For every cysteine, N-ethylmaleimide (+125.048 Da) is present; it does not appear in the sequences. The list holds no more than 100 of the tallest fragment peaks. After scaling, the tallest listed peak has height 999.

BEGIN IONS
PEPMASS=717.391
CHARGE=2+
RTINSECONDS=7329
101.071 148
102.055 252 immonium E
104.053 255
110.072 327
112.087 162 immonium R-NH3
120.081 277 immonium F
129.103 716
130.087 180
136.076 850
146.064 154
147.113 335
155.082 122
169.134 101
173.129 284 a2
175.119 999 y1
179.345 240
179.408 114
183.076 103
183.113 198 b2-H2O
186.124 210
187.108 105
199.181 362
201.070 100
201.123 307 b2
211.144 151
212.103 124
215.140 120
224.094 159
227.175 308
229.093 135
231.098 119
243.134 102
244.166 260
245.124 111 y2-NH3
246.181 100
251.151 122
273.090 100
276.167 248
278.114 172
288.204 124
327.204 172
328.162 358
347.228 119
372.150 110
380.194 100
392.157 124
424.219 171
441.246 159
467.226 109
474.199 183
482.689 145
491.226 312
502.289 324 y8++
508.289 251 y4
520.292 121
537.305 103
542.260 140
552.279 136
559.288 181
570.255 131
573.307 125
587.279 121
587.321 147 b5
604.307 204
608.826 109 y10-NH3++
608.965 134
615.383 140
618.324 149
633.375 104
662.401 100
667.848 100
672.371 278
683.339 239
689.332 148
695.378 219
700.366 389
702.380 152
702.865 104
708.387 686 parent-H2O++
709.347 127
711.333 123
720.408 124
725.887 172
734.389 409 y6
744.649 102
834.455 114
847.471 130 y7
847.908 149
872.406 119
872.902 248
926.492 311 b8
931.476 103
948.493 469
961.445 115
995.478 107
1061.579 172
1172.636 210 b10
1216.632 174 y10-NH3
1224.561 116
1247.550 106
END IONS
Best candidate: SITERLPEFVSR - almost certain, 99%
Share of listed intensity explained: 27%; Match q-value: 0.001; Source protein: Protein purity of essence (poe, Q9VLT5); Residues: 3614-3625; Measured neutral mass: 1432.767 Da; Stretches of unproven order: S1-I2, T3-E4, P7-E8, F9-V10

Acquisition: Sample source (organism): Drosophila melanogaster. Sample details: strain: S2R+; material: cells; genotype: control knockdown (lacZ dsRNA). Proteins were proteolysed with trypsin. Data were collected with HCD fragmentation on Q Exactive Plus.